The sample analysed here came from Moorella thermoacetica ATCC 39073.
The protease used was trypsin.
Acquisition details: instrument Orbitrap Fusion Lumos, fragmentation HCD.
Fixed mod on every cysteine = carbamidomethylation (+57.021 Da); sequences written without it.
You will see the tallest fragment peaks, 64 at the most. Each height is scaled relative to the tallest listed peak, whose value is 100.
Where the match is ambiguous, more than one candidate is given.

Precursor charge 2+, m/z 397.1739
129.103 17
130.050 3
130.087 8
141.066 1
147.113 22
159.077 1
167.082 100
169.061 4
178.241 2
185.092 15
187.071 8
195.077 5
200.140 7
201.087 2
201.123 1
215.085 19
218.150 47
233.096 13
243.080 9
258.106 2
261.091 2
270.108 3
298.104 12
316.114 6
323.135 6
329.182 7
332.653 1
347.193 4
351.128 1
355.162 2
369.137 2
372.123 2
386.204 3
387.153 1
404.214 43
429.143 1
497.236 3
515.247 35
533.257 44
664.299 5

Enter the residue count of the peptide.
Peptide length = 7 residues.

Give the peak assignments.
y(1) +K at 147.113; y(2) +A at 218.150; y(3) +E at 347.193; y(4) +G at 404.214; y(5) +E at 533.257; y(6) +M at 664.299; y(6)^2 at 332.653; b(2) +EM at 261.091; y(1)-H2O at 129.103; y(1)-NH3 at 130.087; y(2)-H2O at 200.140; y(2)-NH3 at 201.123; y(3)-H2O at 329.182; y(4)-H2O at 386.204; y(5)-H2O at 515.247; b(2)-H2O at 243.080; b(3)-H2O at 372.123; b(4)-H2O at 429.143; a(2) at 233.096; int(EG-CO) at 159.077; int(EG-H2O) at 169.061; int(EG) at 187.071; int(EA) at 201.087; int(EGE-H2O) at 298.104; int(EGE) at 316.114; int(EGEA) at 387.153

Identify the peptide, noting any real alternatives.
1) EMEGEAK - 99%

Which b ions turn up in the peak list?
b2.

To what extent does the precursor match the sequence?
theoretical_mz=397.1735; error=+1.1 ppm.

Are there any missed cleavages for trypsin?
Count: 0.

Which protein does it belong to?
Carbon monoxide dehydrogenase/acetyl-CoA synthase subunit beta (P27989), residues 297 to 303 (shared; other genes: 1).